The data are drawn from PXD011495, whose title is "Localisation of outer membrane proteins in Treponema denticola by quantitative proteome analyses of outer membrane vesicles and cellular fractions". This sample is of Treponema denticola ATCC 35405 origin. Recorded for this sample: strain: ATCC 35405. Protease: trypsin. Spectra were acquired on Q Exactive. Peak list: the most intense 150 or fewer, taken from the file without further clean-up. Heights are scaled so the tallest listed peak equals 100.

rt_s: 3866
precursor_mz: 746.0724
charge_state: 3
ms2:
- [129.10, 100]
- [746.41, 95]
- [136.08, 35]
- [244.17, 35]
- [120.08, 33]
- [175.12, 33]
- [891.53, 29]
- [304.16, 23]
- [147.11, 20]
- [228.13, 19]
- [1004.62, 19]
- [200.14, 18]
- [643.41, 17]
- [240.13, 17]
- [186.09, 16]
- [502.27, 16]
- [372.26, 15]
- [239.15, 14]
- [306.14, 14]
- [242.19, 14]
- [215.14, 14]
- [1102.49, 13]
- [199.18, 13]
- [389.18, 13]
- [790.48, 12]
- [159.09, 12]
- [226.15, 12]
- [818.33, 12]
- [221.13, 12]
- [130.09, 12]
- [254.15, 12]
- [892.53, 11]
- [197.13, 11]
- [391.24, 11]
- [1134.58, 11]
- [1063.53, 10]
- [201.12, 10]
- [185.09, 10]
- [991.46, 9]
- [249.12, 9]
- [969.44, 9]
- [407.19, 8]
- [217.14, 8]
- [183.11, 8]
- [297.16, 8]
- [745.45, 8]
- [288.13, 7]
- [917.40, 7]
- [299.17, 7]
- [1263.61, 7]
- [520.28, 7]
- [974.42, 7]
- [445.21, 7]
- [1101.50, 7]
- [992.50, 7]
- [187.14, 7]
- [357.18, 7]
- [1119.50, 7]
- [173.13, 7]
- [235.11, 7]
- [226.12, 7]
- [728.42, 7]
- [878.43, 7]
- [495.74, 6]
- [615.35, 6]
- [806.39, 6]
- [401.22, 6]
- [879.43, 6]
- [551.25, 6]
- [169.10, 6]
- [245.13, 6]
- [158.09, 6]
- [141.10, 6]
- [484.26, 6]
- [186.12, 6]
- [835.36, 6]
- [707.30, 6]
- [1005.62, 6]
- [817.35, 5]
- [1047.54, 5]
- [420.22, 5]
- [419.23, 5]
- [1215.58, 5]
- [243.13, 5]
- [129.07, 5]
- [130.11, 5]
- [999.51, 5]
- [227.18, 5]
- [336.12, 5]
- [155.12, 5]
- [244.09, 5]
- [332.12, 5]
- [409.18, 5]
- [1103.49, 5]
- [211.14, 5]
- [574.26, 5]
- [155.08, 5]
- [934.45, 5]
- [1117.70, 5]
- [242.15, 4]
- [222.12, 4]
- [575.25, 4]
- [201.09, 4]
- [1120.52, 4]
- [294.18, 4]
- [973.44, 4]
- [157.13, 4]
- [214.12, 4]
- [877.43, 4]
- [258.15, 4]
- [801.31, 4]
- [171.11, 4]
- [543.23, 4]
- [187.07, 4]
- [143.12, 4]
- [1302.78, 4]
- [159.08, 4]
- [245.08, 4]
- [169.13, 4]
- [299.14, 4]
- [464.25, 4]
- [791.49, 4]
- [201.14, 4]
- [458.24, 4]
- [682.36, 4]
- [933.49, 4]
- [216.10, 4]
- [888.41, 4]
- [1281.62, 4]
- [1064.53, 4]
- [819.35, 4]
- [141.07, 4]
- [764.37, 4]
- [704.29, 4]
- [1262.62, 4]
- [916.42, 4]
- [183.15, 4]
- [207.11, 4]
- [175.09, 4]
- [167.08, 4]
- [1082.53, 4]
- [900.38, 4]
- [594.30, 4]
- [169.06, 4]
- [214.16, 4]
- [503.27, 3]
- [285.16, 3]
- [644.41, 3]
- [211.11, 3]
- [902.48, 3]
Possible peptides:
1. QKYGDENVGQIITFGTLKPK	secure, 99%
Share of listed intensity explained: 41%
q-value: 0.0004
Protein: DNA polymerase III subunit alpha (dnaE, Q73IZ1)
Position in protein: 419-438
Organism: Treponema denticola
Peaks accounted for: 120.08 [b2-H2O++], 129.10 [y1-H2O], 130.09 [y1-NH3], 130.11 [y1-H2O isotope], 136.08 [immonium Y], 147.11 [y1], 226.15 [y2-H2O], 239.15 [b2-H2O], 240.13 [b2-NH3], 244.17 [y2], 285.16 [VGQ internal], 288.13 [TFG-H2O internal], 299.17 [GQI internal], 306.14 [TFG internal], 336.12 [YGD internal], 372.26 [y3], 407.19 [TFGT internal], 409.18 [b7-H2O++], 419.23 [ITFG internal], 420.22 [b3], 551.25 [b10-H2O++], 574.26 [b5-H2O], 575.25 [b5-NH3], 643.41 [y6], 704.29 [b6-NH3], 790.48 [y7], 791.49 [y7 isotope], 817.35 [b7-H2O], 818.33 [b7-NH3], 835.36 [b7], 891.53 [y8], 892.53 [y8 isotope], 916.42 [b8-H2O], 917.40 [b8-NH3], 973.44 [b9-H2O], 974.42 [b9-NH3], 1004.62 [y9], 1005.62 [y9 isotope], 1101.50 [b10-H2O], 1102.49 [b10-NH3], 1103.49 [b10-NH3 isotope], 1117.70 [y10], 1119.50 [b10], 1302.78 [y12]